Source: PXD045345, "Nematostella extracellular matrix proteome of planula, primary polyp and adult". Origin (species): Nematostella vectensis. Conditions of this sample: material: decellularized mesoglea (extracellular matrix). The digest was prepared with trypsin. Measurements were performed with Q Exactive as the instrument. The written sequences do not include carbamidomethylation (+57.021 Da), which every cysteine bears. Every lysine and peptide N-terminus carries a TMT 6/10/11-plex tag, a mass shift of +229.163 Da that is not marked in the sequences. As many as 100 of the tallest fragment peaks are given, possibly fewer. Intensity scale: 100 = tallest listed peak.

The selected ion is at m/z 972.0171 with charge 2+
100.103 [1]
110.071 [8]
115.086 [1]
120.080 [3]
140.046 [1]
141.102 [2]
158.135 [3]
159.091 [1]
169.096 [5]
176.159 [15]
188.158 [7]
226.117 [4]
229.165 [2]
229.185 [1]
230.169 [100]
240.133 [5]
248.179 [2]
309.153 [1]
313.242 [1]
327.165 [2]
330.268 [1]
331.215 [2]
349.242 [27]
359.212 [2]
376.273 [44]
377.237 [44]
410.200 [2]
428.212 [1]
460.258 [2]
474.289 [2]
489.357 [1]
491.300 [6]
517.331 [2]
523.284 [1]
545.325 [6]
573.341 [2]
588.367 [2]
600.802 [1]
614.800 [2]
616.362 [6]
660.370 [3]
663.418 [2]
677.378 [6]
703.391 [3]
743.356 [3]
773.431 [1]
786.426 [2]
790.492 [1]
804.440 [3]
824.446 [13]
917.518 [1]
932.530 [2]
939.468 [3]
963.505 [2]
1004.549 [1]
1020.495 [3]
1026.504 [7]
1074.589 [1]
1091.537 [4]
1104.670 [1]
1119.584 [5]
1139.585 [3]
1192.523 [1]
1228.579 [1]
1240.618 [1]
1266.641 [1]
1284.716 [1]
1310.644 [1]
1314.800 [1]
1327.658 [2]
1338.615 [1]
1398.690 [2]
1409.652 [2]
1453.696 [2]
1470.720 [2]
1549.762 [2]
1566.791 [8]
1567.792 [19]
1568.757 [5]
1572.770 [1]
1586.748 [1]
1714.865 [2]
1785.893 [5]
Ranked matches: {"FPAASTLSDFWDK": "99%"}
PTMs: only the fixed ones; Monoisotopic mass: 1942.0242 Da; Intensity explained: 71%; Backbone bonds with an ion: 12 of 12; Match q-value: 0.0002; Protein: Peptidase M14 domain-containing protein (NEMVEDRAFT_v1g836, A7SWF6); Residues: 275-287; Taxon: Nematostella vectensis; Residues the ladder does not order: none
Marked peaks:
376.273  y1
491.300  y2
677.378  y3
824.446  y4
939.468  y5
1026.504  y6
1139.585  y7
1327.658  y9
1398.690  y10
1566.791  y12
377.237  b1
474.289  b2
545.325  b3
616.362  b4
703.391  b5
804.440  b6
917.518  b7
1004.549  b8
1119.584  b9
1266.641  b10
1310.644  y9-NH3
786.426  b6-H2O
349.242  a1
517.331  a3
588.367  a4
963.505  parent-NH3^2
141.102  int. PA-CO
169.096  int. PA
240.133  int. PAA
327.165  int. PAAS
428.212  int. PAAST
120.080  immonium F
159.091  immonium W
230.169  intact tag